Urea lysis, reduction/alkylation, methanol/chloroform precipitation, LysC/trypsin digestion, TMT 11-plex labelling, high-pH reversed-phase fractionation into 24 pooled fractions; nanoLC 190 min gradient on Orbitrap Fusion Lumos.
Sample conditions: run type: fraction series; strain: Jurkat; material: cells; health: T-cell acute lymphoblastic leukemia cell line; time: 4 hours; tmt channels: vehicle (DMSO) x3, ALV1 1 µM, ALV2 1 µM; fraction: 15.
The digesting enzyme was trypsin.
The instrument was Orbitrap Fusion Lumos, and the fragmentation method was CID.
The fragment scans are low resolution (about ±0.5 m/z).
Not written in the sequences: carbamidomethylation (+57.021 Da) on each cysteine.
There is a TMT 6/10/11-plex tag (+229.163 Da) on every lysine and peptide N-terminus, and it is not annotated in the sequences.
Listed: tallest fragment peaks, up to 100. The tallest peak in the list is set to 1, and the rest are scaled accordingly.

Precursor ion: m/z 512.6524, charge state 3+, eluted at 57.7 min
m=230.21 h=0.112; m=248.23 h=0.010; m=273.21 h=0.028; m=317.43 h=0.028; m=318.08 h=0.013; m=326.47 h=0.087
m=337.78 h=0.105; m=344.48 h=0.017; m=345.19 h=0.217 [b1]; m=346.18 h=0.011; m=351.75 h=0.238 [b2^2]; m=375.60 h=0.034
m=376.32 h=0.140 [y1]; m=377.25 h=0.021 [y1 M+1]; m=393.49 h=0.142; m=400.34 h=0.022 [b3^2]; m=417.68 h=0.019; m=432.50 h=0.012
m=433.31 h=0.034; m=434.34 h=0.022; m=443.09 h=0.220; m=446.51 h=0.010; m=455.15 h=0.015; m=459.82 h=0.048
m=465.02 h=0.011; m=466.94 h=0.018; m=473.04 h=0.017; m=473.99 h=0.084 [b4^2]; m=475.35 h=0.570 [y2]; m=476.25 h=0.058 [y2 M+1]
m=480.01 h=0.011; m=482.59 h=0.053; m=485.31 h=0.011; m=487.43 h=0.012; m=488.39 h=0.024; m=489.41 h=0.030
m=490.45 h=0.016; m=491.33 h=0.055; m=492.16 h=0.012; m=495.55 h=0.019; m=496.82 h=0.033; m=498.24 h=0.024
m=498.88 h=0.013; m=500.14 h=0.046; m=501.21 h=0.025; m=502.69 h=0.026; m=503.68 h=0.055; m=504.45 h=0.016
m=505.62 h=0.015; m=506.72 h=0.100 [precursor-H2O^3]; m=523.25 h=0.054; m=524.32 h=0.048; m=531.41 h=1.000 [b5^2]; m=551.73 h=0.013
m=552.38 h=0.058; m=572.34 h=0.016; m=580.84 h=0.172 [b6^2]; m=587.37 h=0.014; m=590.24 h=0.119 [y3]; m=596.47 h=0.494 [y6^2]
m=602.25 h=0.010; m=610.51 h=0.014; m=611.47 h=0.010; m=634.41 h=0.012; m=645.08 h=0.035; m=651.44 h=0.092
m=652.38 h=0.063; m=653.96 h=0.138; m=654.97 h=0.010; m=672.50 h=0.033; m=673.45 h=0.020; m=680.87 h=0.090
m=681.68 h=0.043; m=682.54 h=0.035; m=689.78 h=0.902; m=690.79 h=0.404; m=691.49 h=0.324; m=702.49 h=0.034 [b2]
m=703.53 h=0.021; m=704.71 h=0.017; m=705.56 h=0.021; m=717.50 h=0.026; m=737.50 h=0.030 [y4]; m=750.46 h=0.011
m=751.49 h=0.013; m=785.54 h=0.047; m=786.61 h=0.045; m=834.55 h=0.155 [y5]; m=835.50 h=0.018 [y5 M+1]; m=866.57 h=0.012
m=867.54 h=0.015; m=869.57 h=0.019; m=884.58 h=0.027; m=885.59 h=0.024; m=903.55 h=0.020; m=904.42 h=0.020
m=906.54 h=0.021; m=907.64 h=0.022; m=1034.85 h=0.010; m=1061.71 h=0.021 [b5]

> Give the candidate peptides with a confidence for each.
DKPFDVK - 0.99

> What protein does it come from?
Semaphorin-4D (SEMA4D, Q92854), residues 843 to 849.

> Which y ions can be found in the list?
y1, y2, y3, y4, y5 and y6.